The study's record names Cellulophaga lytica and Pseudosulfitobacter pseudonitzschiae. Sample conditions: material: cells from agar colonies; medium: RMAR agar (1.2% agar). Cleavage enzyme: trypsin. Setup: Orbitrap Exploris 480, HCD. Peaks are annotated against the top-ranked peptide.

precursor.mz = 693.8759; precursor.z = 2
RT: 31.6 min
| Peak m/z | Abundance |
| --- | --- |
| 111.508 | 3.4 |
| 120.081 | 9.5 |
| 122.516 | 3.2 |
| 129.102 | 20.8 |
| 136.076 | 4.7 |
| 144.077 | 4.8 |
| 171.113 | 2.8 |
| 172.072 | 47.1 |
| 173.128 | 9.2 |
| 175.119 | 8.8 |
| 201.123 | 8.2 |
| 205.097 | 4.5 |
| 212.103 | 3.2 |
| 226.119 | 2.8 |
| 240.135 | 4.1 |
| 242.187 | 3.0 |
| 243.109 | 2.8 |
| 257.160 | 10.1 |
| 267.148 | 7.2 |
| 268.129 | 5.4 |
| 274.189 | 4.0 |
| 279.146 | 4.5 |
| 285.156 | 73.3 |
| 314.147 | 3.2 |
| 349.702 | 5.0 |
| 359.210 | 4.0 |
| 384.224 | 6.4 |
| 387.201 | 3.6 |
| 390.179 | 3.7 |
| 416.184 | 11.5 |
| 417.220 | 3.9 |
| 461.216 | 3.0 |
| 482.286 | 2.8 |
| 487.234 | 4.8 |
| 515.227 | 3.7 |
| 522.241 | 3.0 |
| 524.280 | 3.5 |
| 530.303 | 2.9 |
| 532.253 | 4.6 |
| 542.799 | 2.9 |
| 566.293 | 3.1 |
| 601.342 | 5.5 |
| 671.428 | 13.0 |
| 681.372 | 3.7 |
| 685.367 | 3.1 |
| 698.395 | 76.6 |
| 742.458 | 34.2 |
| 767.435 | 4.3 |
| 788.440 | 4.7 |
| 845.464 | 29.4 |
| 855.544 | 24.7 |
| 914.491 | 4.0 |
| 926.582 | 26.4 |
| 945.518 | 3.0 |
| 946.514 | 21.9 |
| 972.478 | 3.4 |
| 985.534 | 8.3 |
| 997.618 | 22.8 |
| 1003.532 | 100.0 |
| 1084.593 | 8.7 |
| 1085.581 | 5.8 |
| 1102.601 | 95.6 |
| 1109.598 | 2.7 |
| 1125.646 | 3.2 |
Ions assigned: imm F (120.081) | a2 (144.077) | internal GI (171.113) | b2 (172.072) | y1 (175.119) | internal NQ (243.109) | a3 (257.160) | b3-H2O (267.148) | b3-NH3 (268.129) | b3 (285.156) | y6 2+ (349.702) | b4 (384.224) | y3 (417.220) | b6-H2O (524.280) | y4 (530.303) | y10-H2O 2+ (542.799) | y5 (601.342) | y6-NH3 (681.372) | precursor-NH3 2+ (685.367) | y6 (698.395) | y7 (845.464) | y8 (946.514) | y9 (1003.532) | y10-NH3 (1085.581) | y10 (1102.601)
ID: NGIVGTFPALNQR, 90%
PTMs: none; Formula: C61H99N19O18; Monoisotopic mass: 1385.7415 Da; Precursor error: -3.1 ppm; Intensity explained: 65%; Backbone bonds with an ion: 10 of 12; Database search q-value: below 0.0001; Order not fixed by the main ion series: N1-G2, N11-Q12